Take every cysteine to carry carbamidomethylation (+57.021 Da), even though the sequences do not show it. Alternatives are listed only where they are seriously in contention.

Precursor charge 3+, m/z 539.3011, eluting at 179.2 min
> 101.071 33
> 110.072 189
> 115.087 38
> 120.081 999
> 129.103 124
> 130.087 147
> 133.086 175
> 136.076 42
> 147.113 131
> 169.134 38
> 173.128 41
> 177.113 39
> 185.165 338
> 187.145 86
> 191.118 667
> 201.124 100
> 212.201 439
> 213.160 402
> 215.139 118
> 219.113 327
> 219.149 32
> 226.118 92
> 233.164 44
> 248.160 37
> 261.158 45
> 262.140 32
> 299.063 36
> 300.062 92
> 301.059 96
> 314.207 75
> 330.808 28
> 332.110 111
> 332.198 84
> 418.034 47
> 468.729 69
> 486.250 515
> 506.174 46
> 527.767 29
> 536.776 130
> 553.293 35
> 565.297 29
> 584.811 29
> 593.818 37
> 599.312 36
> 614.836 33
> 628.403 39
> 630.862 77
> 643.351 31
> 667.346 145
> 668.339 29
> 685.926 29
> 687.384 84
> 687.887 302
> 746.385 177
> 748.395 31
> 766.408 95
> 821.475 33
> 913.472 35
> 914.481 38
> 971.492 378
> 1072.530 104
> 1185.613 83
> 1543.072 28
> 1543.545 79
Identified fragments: Imm-Q 101.07 | Imm-H 110.07 | Imm-F 120.08 | y1-H2O 129.10 | y1-NH3 130.09 | y1 147.11 | internal LS-CO 173.13 | internal IV-CO 185.17 | internal LT-CO 187.15 | a2 191.12 | internal LS 201.12 | internal IV 213.16 | internal LT 215.14 | b2 219.11 | internal PQ 226.12 | internal FI-CO 233.16 | internal FI 261.16 | y2 262.14 | internal VLT 314.21 | b3 332.20 | y8++ 486.25 | y9-H2O++ 527.77 | y9++ 536.78 | y10-NH3++ 584.81 | y5 599.31 | y6 746.39 | y8 971.49 | y9 1072.53 | y10 1185.61
Best match: AFIVLTPQFLSHDK
Confidence in the match: 99%
PTMs: none
Calculated monoisotopic mass: 1614.8770 Da
Error: +2.8 ppm
Explained intensity: 68%
Protein: Acyl-coenzyme A synthetase ACSM1, mitochondrial (ACSM1, Q08AH1)
Position in protein: 513-526
Taxon: Homo sapiens
Neutral mass: 1614.881 Da
Order not fixed by the main ion series: A1-F2, P7-Q8, L10-H12

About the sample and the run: Derived from Homo sapiens. Sample conditions: method: Q Exactive, LC-MS/MS. The proteins had been digested by trypsin. Method used for fragmentation: HCD.